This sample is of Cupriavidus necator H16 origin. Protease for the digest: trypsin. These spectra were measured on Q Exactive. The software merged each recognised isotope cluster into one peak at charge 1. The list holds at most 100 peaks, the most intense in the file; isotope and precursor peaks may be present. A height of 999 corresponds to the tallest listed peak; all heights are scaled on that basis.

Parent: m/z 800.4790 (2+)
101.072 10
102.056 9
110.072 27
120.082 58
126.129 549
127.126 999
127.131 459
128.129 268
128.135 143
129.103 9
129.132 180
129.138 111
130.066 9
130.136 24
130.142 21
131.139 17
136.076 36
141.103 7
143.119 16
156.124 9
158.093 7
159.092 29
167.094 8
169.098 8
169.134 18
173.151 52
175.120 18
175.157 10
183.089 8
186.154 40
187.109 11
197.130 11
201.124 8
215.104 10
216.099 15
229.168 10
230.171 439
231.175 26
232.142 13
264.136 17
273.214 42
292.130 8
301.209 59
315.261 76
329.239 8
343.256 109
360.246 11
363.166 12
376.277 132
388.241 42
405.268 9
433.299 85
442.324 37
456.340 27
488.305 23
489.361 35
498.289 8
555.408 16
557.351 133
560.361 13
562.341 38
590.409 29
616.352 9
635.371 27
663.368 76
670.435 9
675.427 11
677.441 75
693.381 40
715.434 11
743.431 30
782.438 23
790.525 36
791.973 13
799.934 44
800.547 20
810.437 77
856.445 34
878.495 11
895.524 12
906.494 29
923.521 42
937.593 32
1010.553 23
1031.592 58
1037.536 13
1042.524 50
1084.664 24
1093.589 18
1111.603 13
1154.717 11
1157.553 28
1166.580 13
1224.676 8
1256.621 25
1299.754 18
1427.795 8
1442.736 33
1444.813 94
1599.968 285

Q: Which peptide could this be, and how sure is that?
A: (+229.16)-ASQFFISTLK(+229.16)
Match confidence: very high

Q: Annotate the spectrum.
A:
mz,ion
127.126,reporter ion
126.129,reporter ion
127.131,reporter ion
230.171,cleaved tag
128.129,reporter ion
129.132,reporter ion
128.135,reporter ion
376.277,y1
129.138,reporter ion
810.437,b5
663.368,b4
677.441,y4
301.209,b1
120.082,F immonium
273.214,a1
923.521,b6
388.241,b2
790.525,y5
489.361,y2
937.593,y6
906.494,b6-NH3
590.409,y3
635.371,a4
231.175,cleaved tag M+1
1084.664,y7
130.136,reporter ion
488.305,a3
782.438,a5
1010.553,b7
130.142,reporter ion
1093.589,b8-H2O
1299.754,y9
131.139,reporter ion
791.973,precursor-NH3²⁺
1111.603,b8
895.524,a6
363.166,int SQF
360.246,a2
101.072,Q immonium
1224.676,b9
498.289,b3-H2O

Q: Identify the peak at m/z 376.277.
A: Ion: y1. m/z: 376.277. Corresponds to the last residue (K), charge 1+.

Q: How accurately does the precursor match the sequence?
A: Calculated m/z 800.4792 implies an error of -0.2 ppm.